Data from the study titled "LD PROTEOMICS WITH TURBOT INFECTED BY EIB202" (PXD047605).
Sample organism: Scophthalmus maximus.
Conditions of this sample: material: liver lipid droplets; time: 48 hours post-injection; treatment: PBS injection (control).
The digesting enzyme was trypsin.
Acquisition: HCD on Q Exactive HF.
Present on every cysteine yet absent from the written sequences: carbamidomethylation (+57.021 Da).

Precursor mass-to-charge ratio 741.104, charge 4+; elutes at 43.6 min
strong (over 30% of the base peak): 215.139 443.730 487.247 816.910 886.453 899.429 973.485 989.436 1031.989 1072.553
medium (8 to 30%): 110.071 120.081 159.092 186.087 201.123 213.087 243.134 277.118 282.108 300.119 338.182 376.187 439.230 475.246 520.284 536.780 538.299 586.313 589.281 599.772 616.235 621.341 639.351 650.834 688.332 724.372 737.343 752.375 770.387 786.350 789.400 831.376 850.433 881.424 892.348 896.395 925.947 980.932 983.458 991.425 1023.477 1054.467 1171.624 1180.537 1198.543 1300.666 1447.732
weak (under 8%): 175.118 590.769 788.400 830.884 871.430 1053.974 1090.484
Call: ISHTVTMEPDSMGQFEVVSPTVNHYR
Confidence: confident, 99%
Other candidates: none close
Chemical formula: C128H197N35O42S2; Share of listed intensity explained: 81%; Cleavage: one end was not made by the enzyme
Peaks accounted for:
| m/z | ion |
|---|---|
| 175.118 | y1 |
| 475.246 | y3 |
| 589.281 | y4 |
| 789.400 | y6 |
| 886.453 | y7 |
| 443.730 | y7 2+ |
| 973.485 | y8 |
| 487.247 | y8 2+ |
| 1072.553 | y9 |
| 536.780 | y9 2+ |
| 1171.624 | y10 |
| 586.313 | y10 2+ |
| 1300.666 | y11 |
| 650.834 | y11 2+ |
| 1447.732 | y12 |
| 724.372 | y12 2+ |
| 788.400 | y13 2+ |
| 816.910 | y14 2+ |
| 925.947 | y16 2+ |
| 983.458 | y17 2+ |
| 1031.989 | y18 2+ |
| 688.332 | y18 3+ |
| 201.123 | b2 |
| 338.182 | b3 |
| 439.230 | b4 |
| 538.299 | b5 |
| 639.351 | b6 |
| 770.387 | b7 |
| 899.429 | b8 |
| 1198.543 | b11 |
| 599.772 | b11 2+ |
| 831.376 | b15 2+ |
| 1023.477 | y18-NH3 2+ |
| 520.284 | b5-H2O |
| 621.341 | b6-H2O |
| 752.375 | b7-H2O |
| 881.424 | b8-H2O |
| 1180.537 | b11-H2O |
| 590.769 | b11-H2O 2+ |
| 871.430 | a8 |
| 186.087 | int(GQ) |
| 213.087 | int(PD) |
| 277.118 | int(FE) |
| 282.108 | int(PDS-H2O) |
| 300.119 | int(PDS) |
| 376.187 | int(FEV) |
| 110.071 | H immonium |
| 120.081 | F immonium |